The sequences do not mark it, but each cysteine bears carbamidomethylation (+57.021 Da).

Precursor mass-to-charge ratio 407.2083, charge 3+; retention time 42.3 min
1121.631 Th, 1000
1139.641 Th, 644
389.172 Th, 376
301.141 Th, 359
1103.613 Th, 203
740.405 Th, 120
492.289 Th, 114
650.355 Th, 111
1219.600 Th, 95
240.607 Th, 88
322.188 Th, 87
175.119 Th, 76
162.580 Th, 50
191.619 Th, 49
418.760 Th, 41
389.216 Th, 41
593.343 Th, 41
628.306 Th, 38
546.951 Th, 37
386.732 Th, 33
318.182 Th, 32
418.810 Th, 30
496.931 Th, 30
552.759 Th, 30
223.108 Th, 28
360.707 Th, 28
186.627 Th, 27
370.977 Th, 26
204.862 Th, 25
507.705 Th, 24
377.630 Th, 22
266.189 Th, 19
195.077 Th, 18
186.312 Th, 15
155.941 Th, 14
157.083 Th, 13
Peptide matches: {"RRS[Phospho]FTGIFR": "90%"}
Mods: phosphorylation on S3
Elemental formula: C51H83N18O15P
Mass error: +0.6 ppm
Intensity explained: 17%
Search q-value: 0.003
Measured neutral mass: 1218.603 Da
Peak annotations: 740.405 (y6+) | 492.289 (y4+) | 1219.600 (prec+) | 240.607 (b3++) | 322.188 (y2+) | 175.119 (y1+) | 191.619 (b3-H3PO4++) | 593.343 (y5+)

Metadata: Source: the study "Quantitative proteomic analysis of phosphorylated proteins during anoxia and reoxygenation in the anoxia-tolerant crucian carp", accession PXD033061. Sample from Carassius carassius. Recorded for this sample: material: brain; extract: phosphopeptides (TiO2 enrichment). For digestion, trypsin was used. Data acquired on Q Exactive.